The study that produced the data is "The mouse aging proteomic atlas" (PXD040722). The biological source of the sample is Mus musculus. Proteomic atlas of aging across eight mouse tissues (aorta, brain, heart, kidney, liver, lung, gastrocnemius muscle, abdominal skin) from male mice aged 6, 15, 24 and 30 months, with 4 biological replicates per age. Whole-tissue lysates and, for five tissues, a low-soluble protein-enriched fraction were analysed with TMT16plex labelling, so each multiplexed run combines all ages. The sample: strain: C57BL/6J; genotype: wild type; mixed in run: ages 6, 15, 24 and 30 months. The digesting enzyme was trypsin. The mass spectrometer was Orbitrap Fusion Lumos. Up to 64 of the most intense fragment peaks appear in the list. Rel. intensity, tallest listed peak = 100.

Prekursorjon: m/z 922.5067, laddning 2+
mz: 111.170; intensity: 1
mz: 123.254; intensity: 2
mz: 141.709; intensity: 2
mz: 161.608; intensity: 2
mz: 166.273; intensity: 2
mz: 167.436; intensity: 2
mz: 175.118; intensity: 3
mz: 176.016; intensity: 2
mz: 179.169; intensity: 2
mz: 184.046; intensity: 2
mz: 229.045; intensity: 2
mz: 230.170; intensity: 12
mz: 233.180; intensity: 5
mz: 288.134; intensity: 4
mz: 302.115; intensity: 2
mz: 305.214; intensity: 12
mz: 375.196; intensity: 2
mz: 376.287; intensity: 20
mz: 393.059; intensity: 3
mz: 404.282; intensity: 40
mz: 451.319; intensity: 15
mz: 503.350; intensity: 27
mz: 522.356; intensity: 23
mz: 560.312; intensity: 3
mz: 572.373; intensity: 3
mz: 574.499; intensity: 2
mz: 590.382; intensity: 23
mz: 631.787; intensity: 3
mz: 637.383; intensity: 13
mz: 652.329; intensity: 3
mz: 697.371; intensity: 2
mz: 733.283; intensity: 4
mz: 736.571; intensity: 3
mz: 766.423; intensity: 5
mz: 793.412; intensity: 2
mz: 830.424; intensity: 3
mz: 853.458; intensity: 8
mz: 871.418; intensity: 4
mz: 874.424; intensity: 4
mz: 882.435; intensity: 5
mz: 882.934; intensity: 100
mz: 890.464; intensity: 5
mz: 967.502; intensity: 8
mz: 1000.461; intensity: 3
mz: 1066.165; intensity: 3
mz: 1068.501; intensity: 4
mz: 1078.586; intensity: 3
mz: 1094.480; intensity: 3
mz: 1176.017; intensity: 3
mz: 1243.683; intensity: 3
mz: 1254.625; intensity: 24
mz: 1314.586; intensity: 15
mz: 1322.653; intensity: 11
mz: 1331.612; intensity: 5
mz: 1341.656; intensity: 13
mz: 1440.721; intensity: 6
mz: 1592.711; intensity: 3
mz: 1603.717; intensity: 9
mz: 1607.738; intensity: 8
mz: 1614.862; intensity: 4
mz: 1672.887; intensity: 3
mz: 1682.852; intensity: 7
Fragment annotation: {"y1": 451.319, "y2": 522.356, "y3": 637.383, "y4": 766.423, "y5": 853.458, "y6": 967.502, "y8": 1254.625, "y9": 1341.656, "y10": 1440.721, "b1": 404.282, "b2": 503.350, "b3": 590.382, "b7": 1078.586, "b9": 1322.653, "b3-18": 572.373, "a1": 376.287, "internal PW(+3.99)": 288.134, "cleaved tag": 305.214}
Plausible peptides:
- (+304.21)-VVSPW(+3.99)NSEDAK(+304.21) (confidence 90%)
Modifications: a TMTpro tag on the N-terminus, oxidation to kynurenine on W5 and a TMTpro tag on K11
Precursor mass error: +0.9 ppm
Cleavages seen: 9 of 10
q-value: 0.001
Protein's organism: Mus musculus
Neutral mass: 1842.999 Da
Stretches of unproven order: P4-W5